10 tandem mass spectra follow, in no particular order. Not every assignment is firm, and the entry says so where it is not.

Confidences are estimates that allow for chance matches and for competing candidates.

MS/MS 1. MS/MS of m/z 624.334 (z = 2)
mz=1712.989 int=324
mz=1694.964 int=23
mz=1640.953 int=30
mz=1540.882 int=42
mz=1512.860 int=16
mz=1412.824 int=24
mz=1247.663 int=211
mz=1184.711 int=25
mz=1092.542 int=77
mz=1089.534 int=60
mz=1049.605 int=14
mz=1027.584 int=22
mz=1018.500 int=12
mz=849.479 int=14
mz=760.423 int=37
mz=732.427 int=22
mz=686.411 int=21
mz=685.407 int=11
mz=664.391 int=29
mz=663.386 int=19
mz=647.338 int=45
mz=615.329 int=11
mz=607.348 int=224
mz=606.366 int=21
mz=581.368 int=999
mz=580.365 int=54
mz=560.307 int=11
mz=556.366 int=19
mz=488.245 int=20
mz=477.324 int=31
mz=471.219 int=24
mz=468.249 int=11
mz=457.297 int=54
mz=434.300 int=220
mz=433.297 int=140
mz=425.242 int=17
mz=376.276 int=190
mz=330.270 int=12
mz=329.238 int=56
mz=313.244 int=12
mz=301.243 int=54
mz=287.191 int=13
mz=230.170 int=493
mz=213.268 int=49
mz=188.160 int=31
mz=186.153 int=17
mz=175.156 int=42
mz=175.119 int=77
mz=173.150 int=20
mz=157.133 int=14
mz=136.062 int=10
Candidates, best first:
- (tmt)-GLC(cam)SLPSER | leaning, 80%
Labelled peaks: {"175.119": "y(1)", "488.245": "y(4)", "287.191": "b(1)", "560.307": "b(3)", "647.338": "b(4)", "760.423": "b(5)", "471.219": "y(4)-17", "732.427": "a(5)", "615.329": "parent-18^2", "1247.663": "parent", "230.170": "whole tag"}

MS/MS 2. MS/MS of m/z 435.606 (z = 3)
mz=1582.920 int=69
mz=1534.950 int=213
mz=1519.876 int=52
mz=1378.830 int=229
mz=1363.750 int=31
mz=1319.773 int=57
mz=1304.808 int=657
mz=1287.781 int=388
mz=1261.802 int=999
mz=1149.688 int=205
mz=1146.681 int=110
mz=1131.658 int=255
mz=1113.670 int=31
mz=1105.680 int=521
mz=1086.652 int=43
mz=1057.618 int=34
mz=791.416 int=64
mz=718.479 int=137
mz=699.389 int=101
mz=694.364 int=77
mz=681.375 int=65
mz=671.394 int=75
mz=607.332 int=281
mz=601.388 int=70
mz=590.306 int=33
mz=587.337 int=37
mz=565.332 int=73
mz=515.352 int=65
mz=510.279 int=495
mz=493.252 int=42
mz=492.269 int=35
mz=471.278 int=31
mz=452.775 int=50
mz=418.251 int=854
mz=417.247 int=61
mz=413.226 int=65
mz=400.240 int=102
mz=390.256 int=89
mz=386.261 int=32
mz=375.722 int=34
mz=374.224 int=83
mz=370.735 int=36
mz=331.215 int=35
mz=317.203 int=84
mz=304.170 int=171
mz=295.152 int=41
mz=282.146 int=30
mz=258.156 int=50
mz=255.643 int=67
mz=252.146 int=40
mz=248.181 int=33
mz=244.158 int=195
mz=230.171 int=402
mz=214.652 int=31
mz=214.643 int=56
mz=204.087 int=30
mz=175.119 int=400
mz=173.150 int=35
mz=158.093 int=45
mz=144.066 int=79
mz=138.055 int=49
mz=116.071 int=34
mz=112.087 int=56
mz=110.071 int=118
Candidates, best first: no reliable match

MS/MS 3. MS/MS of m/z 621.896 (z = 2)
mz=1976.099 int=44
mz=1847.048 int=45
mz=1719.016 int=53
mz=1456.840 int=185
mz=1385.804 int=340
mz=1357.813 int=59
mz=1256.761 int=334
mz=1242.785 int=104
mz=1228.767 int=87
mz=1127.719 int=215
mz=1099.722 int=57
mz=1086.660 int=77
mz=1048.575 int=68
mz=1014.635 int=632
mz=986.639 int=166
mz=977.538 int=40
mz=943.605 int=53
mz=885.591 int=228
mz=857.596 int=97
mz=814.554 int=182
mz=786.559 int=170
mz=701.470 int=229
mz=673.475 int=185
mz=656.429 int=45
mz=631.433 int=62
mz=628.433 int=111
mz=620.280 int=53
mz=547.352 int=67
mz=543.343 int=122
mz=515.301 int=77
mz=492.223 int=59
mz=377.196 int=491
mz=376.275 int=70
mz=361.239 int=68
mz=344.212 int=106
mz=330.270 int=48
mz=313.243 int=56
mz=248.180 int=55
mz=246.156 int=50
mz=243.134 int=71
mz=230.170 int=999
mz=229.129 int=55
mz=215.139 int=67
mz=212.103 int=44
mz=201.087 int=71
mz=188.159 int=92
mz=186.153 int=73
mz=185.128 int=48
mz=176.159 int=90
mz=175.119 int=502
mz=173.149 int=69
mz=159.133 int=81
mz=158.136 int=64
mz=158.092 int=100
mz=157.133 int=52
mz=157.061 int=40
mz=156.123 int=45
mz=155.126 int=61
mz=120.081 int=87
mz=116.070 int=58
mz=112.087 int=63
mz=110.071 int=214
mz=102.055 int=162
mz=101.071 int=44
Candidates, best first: unknown

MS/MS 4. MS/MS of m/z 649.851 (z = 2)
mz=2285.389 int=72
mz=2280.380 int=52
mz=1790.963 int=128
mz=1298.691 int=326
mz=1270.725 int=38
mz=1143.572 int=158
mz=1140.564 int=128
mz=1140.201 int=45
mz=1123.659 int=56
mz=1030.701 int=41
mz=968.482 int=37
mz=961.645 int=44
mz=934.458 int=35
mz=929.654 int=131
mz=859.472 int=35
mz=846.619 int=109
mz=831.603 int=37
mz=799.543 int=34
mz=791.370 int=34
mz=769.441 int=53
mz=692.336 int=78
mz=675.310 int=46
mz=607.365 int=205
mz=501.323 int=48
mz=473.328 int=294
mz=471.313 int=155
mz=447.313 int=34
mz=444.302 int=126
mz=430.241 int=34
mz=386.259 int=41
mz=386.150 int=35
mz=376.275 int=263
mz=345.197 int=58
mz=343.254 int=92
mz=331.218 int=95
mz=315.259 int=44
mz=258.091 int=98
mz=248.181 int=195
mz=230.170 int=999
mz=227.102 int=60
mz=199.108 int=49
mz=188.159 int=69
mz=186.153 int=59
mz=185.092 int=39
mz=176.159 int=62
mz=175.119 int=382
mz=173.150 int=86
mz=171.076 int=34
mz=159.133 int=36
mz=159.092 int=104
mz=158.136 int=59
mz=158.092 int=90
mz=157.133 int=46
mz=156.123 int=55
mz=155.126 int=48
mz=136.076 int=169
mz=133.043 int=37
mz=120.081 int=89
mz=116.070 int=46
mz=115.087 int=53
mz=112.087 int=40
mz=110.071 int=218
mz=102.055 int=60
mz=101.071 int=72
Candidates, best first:
- (tmt)-TLYPFSGER | doubtful, 35%
Labelled peaks: {"175.119": "y(1)", "692.336": "y(6)", "968.482": "y(8)", "331.218": "b(1)", "444.302": "b(2)", "607.365": "b(3)", "158.092": "y(1)-17", "675.310": "y(6)-17", "1298.691": "parent", "102.055": "Imm-E", "112.087": "Imm-R-17", "120.081": "Imm-F", "136.076": "Imm-Y", "230.170": "whole tag"}

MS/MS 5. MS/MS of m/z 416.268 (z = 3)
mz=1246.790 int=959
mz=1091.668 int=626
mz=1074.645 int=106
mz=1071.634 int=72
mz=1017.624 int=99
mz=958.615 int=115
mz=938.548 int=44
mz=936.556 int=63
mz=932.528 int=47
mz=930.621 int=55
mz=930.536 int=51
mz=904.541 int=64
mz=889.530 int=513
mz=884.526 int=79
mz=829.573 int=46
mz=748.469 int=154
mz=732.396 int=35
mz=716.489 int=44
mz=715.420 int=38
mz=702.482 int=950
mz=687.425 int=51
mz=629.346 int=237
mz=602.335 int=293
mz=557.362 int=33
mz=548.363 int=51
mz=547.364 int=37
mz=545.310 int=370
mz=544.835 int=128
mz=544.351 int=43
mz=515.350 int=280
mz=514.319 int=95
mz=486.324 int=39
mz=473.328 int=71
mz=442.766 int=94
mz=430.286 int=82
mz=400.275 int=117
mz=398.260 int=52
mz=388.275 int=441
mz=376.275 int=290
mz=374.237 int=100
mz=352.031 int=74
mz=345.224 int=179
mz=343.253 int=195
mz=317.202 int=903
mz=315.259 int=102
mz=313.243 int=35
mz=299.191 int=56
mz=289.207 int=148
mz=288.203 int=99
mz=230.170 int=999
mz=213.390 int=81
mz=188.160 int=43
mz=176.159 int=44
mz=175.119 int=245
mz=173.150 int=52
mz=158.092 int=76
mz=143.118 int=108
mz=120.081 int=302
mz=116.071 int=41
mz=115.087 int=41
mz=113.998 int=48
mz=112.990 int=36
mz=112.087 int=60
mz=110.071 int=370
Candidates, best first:
- (tmt)-LSDGIRK(tmt) | fairly confident, 85%
Labelled peaks: {"376.275": "y(1)", "702.482": "y(4)", "904.541": "y(6)", "343.253": "b(1)", "430.286": "b(2)", "545.310": "b(3)", "602.335": "b(4)", "715.420": "b(5)", "515.350": "y(2)-17", "315.259": "a(1)", "687.425": "a(5)", "1246.790": "parent", "112.087": "Imm-R-17", "230.170": "whole tag"}

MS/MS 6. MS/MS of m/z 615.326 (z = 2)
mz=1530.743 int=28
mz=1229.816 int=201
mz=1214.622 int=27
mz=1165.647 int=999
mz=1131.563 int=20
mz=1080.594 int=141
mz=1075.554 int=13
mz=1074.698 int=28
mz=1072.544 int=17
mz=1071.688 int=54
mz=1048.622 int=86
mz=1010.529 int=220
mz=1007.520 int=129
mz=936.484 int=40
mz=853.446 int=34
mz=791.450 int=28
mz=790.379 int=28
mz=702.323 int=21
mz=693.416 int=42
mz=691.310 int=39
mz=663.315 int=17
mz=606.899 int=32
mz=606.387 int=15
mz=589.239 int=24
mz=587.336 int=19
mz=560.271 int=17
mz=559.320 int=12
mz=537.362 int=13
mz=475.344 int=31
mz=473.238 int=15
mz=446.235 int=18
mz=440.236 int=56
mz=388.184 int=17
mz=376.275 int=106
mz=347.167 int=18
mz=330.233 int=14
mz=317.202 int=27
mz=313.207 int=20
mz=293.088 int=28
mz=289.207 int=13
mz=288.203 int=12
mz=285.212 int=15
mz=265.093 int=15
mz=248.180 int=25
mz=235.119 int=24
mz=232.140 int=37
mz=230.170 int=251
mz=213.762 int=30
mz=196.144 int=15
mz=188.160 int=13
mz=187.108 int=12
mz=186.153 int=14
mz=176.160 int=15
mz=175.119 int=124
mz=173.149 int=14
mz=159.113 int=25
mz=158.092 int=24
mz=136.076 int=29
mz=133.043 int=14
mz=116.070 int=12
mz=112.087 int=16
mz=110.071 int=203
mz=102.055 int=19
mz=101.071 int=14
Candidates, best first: no confident match

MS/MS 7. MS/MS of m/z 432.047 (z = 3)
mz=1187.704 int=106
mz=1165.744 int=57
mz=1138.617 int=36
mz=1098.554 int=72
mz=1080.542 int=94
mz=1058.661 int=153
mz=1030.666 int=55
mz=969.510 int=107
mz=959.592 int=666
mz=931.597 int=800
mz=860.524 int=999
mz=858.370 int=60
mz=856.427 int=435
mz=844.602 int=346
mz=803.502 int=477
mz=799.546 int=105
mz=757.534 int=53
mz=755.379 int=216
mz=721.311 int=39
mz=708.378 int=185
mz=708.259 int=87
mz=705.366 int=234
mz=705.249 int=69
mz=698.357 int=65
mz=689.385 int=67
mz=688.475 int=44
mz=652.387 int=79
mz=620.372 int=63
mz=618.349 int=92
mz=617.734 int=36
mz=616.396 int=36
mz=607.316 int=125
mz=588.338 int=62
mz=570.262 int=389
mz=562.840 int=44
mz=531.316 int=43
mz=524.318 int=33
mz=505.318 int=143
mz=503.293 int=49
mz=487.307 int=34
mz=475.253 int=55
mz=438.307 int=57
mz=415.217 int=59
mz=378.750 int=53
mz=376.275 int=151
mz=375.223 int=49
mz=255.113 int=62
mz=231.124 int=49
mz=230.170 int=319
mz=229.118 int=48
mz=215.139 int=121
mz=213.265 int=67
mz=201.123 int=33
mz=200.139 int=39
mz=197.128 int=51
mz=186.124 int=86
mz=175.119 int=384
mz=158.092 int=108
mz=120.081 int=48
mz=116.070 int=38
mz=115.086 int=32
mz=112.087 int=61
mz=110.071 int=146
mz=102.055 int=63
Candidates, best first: no reliable match

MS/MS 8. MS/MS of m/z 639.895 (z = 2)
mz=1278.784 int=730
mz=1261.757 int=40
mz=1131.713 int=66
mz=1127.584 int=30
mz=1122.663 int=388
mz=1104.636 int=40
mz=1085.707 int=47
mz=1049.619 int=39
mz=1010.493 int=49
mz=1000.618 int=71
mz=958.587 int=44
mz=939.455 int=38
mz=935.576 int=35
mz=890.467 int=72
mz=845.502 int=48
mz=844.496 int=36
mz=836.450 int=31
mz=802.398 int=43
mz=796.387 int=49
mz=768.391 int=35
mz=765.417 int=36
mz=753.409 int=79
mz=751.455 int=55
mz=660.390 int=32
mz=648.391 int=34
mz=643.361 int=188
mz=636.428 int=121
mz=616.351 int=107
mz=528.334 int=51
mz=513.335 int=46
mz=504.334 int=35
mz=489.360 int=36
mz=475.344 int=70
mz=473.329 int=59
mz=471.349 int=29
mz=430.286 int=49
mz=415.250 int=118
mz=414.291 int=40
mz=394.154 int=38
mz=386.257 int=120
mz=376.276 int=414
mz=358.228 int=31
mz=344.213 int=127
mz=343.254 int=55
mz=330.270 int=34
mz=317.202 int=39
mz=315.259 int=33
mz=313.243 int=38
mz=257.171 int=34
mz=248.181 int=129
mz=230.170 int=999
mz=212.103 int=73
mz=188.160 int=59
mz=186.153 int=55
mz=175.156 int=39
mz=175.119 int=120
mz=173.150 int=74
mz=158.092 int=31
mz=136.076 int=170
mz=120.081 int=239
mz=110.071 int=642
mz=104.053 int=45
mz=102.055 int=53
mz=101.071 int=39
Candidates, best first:
- (tmt)-NAEVFLK(tmt) | tentative, 40%
Labelled peaks: {"376.276": "y(1)", "489.360": "y(2)", "636.428": "y(3)", "935.576": "y(6)", "344.213": "b(1)", "415.250": "b(2)", "643.361": "b(4)", "471.349": "y(2)-18", "1278.784": "parent", "102.055": "Imm-E", "120.081": "Imm-F", "230.170": "whole tag"}

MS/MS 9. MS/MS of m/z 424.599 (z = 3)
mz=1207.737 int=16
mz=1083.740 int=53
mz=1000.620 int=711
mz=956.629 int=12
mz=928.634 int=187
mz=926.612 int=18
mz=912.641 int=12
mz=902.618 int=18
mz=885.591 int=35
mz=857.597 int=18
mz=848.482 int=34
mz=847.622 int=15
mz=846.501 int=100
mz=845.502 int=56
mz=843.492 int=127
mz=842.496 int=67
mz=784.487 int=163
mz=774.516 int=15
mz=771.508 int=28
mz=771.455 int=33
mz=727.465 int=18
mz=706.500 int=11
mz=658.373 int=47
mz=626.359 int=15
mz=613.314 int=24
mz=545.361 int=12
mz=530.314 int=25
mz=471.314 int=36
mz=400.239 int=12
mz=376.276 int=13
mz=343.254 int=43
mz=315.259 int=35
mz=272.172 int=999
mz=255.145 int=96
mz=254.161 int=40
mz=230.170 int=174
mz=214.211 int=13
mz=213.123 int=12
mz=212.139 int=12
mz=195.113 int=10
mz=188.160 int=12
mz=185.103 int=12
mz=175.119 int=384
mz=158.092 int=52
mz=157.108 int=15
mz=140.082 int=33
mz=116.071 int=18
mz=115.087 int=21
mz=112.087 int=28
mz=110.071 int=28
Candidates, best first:
- (tmt)-LQGK(tmt)DPR | leaning, 80%
Labelled peaks: {"175.119": "y(1)", "272.172": "y(2)", "343.254": "b(1)", "471.314": "b(2)", "885.591": "b(4)", "1000.620": "b(5)", "157.108": "y(1)-18", "158.092": "y(1)-17", "254.161": "y(2)-18", "255.145": "y(2)-17", "315.259": "a(1)", "857.597": "a(4)", "530.314": "int. GK(tmt)D", "658.373": "int. QGK(tmt)D", "112.087": "Imm-R-17", "230.170": "whole tag"}

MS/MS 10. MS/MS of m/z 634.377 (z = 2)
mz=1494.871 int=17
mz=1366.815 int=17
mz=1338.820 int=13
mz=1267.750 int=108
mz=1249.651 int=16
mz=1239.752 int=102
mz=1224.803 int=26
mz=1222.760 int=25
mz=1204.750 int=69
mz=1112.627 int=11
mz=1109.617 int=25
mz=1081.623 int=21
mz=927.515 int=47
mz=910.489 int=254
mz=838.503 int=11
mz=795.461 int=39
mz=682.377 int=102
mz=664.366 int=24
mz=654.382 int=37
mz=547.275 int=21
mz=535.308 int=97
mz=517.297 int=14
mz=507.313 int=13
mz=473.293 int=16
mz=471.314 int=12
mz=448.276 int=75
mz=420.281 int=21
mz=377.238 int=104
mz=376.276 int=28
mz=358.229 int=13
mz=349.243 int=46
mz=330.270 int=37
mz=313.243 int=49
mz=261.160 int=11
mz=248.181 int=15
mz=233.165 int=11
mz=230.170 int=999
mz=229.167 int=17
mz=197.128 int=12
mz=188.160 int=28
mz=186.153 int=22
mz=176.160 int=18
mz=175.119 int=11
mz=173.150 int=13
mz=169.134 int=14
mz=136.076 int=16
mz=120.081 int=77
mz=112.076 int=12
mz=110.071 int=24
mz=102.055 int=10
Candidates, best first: not identified

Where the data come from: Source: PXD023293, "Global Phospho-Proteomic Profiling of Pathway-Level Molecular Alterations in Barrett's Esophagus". Origin (species): Homo sapiens. The protease here was trypsin. For these measurements the instrument was Q Exactive HF-X. The peak lists were processed by MaxQuant, which moves fragments of known charge to their 1+ m/z.